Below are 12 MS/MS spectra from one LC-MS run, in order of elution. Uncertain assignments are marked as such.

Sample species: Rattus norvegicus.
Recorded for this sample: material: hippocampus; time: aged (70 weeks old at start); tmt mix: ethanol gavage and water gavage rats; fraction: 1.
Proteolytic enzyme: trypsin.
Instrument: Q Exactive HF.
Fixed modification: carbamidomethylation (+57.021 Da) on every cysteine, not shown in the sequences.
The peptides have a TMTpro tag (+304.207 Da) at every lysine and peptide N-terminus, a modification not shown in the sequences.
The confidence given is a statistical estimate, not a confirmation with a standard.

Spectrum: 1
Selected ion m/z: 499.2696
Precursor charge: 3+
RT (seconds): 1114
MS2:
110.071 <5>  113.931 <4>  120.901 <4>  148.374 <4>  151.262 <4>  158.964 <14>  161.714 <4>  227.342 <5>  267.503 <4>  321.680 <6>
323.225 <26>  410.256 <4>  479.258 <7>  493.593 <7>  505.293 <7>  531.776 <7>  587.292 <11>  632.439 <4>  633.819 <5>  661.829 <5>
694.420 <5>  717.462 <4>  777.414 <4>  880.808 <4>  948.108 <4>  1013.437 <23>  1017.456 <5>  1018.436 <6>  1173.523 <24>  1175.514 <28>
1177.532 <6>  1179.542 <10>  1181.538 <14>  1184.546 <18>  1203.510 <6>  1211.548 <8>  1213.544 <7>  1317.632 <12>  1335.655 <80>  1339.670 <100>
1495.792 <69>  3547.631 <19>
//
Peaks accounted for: no assignments
Best match: unidentified

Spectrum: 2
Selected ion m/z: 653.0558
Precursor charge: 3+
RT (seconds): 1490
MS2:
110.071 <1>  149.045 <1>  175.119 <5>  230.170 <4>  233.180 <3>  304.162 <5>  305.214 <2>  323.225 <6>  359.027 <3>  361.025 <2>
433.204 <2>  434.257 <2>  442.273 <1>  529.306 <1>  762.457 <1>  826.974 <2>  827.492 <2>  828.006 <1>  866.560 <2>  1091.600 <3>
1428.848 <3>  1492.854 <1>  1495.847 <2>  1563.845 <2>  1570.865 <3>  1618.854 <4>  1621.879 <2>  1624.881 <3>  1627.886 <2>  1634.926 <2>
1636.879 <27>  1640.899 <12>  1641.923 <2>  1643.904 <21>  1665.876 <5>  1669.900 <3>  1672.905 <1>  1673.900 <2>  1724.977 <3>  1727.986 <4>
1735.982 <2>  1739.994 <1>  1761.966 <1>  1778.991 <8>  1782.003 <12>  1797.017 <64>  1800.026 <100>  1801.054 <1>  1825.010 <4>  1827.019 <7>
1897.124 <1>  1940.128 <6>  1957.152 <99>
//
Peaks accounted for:
| m/z | ion |
|---|---|
| 175.119 | y1 +R |
| 304.162 | y2 +E |
| 433.204 | y3 +E |
| 1091.600 | y6 +PKE |
| 762.457 | y7²⁺ +K |
| 434.257 | b1 +E |
| 866.560 | b2 +K |
| 1957.152 | prec |
| 305.214 | intact tag |
Best match: EKPKEEER
P(correct): 90%

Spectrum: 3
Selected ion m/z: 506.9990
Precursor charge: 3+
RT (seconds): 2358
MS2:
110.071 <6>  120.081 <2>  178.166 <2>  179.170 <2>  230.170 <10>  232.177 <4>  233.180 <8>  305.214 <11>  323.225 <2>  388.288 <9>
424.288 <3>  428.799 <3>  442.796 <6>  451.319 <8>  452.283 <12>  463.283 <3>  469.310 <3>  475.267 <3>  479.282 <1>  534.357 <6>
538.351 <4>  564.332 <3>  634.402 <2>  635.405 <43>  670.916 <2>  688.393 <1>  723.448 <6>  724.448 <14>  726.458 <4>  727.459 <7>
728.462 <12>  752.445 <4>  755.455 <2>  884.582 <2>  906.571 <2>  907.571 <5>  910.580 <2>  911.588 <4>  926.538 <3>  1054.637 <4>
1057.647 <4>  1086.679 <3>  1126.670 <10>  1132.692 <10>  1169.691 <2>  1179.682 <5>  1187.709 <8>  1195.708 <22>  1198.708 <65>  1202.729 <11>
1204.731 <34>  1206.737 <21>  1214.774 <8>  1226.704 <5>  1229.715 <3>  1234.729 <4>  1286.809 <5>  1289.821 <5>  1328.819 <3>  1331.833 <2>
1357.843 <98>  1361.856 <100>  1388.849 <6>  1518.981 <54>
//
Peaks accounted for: no assignments
Best match: no confident match

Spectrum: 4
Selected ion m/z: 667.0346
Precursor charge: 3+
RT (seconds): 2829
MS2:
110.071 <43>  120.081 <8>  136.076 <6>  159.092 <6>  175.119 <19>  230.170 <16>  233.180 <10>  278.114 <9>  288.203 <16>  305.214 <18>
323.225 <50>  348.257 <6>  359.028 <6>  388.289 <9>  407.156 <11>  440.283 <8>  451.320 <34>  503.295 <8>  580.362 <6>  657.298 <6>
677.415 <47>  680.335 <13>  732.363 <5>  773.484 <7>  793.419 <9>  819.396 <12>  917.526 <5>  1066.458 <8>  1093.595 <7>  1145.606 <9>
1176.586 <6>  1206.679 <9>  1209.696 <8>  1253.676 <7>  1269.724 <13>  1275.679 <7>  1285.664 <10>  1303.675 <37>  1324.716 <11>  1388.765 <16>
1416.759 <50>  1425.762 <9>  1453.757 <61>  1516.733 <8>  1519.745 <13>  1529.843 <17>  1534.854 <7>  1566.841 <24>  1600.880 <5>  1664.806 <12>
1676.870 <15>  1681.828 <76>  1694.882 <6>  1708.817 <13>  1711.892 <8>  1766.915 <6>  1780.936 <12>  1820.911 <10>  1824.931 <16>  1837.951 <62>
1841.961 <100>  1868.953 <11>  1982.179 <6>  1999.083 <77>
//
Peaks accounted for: no assignments
Best match: unknown

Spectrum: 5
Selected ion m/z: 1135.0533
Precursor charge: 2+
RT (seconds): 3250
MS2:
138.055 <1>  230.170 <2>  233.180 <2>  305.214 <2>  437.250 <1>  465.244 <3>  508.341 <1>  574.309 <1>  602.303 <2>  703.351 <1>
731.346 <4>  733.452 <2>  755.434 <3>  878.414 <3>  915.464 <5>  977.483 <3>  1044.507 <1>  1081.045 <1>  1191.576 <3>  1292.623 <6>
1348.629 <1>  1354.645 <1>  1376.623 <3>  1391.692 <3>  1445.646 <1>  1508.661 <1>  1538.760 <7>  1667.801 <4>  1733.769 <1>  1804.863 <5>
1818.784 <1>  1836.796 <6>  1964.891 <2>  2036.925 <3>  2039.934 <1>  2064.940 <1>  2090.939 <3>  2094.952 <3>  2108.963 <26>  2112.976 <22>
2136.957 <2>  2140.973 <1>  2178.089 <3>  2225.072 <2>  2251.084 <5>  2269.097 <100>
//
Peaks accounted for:
| m/z | ion |
|---|---|
| 1044.507 | y5 |
| 1391.692 | y8 +LFS |
| 1804.863 | y11 +CPR |
| 465.244 | b1 +C |
| 878.414 | b4 +CPR |
| 1818.784 | b11 |
| 437.250 | a1 |
| 2269.097 | prec |
| 305.214 | intact tag |
Best match: CCPRLFSCLCCK
P(correct): 40%
Other possibilities: none of these [60%]

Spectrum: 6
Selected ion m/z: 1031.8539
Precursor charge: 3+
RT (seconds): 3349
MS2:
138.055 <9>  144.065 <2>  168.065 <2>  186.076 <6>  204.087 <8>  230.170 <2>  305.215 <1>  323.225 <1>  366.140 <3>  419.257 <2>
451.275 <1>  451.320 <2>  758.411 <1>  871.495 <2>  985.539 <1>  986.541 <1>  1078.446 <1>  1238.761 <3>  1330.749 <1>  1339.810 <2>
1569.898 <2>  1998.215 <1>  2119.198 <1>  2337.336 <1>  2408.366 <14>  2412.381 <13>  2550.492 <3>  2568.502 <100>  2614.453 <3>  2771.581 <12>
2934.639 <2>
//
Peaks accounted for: no assignments
Best match: unassigned

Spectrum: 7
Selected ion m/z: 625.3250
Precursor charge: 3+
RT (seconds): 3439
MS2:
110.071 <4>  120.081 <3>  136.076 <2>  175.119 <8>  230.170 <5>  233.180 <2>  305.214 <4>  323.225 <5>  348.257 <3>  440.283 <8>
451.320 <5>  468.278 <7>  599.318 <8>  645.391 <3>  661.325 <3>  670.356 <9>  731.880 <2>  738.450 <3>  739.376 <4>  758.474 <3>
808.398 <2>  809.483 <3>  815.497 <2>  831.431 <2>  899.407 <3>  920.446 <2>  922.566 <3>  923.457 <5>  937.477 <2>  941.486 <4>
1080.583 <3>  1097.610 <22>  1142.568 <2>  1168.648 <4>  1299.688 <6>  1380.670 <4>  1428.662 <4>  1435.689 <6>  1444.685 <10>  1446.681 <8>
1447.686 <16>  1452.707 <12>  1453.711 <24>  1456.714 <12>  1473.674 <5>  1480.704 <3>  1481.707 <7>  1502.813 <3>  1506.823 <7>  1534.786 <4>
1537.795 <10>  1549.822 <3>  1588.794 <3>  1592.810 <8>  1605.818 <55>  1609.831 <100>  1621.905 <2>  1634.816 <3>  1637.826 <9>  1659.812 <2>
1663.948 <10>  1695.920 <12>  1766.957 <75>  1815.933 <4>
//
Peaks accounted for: no assignments
Best match: no confident match

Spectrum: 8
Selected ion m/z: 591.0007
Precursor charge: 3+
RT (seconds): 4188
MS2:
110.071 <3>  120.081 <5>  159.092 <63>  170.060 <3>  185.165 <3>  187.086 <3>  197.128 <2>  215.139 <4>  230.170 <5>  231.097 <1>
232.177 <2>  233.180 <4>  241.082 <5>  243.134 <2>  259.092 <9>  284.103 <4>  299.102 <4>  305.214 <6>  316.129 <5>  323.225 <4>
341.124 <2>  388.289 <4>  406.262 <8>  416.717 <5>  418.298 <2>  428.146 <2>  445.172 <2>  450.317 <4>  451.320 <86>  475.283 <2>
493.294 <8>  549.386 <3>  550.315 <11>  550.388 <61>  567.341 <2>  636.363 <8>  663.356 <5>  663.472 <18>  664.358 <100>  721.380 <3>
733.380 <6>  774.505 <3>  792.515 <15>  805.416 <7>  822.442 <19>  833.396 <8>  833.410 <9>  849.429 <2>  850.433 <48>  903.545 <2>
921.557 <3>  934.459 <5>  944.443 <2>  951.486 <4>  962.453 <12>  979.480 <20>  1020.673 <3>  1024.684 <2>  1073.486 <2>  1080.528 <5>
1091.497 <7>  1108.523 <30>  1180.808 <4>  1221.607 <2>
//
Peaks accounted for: no assignments
Best match: unknown

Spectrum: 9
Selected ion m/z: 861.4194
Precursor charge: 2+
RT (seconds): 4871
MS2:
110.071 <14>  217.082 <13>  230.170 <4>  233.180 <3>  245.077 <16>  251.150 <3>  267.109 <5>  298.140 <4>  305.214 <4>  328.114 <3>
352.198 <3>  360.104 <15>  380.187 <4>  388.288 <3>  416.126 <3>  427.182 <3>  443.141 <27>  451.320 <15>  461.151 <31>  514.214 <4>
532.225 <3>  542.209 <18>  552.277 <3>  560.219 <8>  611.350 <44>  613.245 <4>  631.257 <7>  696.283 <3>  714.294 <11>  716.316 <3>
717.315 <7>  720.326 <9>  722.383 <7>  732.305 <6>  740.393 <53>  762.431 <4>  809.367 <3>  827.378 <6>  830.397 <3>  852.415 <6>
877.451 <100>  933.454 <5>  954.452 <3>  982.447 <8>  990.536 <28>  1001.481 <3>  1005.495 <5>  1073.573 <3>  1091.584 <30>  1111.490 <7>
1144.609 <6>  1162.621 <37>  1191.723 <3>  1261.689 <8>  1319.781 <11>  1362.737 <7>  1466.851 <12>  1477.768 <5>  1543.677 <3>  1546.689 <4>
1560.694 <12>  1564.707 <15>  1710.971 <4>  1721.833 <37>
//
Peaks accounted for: no assignments
Best match: no confident match

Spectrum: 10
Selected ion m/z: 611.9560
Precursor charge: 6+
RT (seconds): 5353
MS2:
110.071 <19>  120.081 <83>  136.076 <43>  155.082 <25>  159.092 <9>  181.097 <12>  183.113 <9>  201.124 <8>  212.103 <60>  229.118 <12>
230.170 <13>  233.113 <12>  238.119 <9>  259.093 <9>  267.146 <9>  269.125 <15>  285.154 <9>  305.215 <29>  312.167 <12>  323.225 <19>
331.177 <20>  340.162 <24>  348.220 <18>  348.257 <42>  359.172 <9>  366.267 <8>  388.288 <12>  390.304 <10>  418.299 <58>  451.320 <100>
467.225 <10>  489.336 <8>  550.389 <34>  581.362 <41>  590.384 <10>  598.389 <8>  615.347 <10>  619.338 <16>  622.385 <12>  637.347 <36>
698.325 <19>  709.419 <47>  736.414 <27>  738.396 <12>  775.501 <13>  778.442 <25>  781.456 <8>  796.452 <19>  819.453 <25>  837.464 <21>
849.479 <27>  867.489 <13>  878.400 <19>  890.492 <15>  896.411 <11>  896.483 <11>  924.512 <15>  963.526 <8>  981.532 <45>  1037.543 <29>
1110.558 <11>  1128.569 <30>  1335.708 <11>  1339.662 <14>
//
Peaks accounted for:
| m/z | ion |
|---|---|
| 233.113 | y2 +VD |
| 418.299 | b1 +L |
| 581.362 | b2 +Y |
| 709.419 | b3 +Q |
| 796.452 | b4 +S |
| 867.489 | b5 +A |
| 924.512 | b6 +G |
| 981.532 | b7 +G |
| 1128.569 | b8 +M[Oxidation] |
| 1339.662 | b11 +PGG |
| 778.442 | b4-H2O |
| 849.479 | b5-H2O |
| 963.526 | b7-H2O |
| 1110.558 | b8-H2O |
| 390.304 | a1 |
| 212.103 | internal PGG |
| 269.125 | internal PGGG |
| 340.162 | internal PGGGA |
| 359.172 | internal PGGF |
| 467.225 | internal PPSGGA |
| 120.081 | imm F |
| 136.076 | imm Y |
| 305.215 | intact tag |
Best match: LYQSAGGM[Oxidation]PGGMPGGFPGGGAPPSGGASSGPTIEEVD
P(correct): 90%

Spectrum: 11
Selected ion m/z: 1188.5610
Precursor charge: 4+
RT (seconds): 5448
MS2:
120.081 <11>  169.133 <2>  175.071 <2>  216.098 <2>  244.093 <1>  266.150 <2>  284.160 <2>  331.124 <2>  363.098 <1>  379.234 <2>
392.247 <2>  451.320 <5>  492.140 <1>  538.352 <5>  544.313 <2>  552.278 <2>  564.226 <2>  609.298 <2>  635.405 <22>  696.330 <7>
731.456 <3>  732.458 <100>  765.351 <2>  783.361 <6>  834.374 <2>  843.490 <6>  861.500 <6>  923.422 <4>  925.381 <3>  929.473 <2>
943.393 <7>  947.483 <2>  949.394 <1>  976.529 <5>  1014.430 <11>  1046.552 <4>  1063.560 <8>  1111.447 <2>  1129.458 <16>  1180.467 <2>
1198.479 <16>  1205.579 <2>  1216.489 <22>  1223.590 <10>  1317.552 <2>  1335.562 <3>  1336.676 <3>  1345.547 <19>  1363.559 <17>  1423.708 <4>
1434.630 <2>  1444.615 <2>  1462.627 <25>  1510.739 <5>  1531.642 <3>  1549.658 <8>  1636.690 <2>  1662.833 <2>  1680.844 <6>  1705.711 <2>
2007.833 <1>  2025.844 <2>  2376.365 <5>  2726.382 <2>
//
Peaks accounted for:
| m/z | ion |
|---|---|
| 451.320 | y1 +K |
| 538.352 | y2 +S |
| 635.405 | y3 +P |
| 732.458 | y4 +P |
| 861.500 | y5 +E |
| 976.529 | y6 +D |
| 1063.560 | y7 +S |
| 1223.590 | y8 +C |
| 1336.676 | y9 +L |
| 1423.708 | y10 +S |
| 1510.739 | y11 +S |
| 1680.844 | y13 +GL |
| 2726.382 | y23 |
| 392.247 | b1 +S |
| 552.278 | b2 +C |
| 609.298 | b3 +G |
| 696.330 | b4 +S |
| 783.361 | b5 +S |
| 943.393 | b6 +C |
| 1014.430 | b7 +A |
| 1129.458 | b8 +D |
| 1216.489 | b9 +S |
| 1363.559 | b10 +F |
| 1462.627 | b11 +V |
| 1549.658 | b12 +S |
| 1636.690 | b13 +S |
| 2025.844 | b17 |
| 843.490 | y5-H2O |
| 1205.579 | y8-H2O |
| 1662.833 | y13-H2O |
| 765.351 | b5-H2O |
| 925.381 | b6-H2O |
| 1111.447 | b8-H2O |
| 1198.479 | b9-H2O |
| 1345.547 | b10-H2O |
| 1444.615 | b11-H2O |
| 1531.642 | b12-H2O |
| 1705.711 | b14-H2O |
| 2007.833 | b17-H2O |
| 1335.562 | a10 |
| 1434.630 | a11 |
| 175.071 | internal SS |
| 216.098 | internal SQ |
| 266.150 | internal PVS-H2O |
| 284.160 | internal PVS |
| 363.098 | internal CSD |
| 492.140 | internal CSDE |
| 544.313 | internal PVSIF |
| 120.081 | imm F |
Best match: SCGSSCADSFVSSSSSQPVSIFSTSQVGLSSLCSDEPPSK
P(correct): 99%

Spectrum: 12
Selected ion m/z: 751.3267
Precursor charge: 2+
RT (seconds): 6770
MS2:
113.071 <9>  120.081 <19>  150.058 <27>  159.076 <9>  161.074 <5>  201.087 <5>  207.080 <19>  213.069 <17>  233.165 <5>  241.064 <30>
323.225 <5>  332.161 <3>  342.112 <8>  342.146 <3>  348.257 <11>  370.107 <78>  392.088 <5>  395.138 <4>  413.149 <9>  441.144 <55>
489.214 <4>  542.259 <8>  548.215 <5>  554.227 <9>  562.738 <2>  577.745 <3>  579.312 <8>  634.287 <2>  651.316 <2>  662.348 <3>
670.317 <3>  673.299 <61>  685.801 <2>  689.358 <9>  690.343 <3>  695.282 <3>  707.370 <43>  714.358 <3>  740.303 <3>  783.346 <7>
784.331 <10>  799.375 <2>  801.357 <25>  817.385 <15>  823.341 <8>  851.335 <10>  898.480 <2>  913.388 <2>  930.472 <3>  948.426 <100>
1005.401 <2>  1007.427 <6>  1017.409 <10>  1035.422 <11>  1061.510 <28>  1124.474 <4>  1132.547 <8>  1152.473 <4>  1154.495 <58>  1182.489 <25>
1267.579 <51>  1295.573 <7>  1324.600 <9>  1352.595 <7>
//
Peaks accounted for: no assignments
Best match: unidentified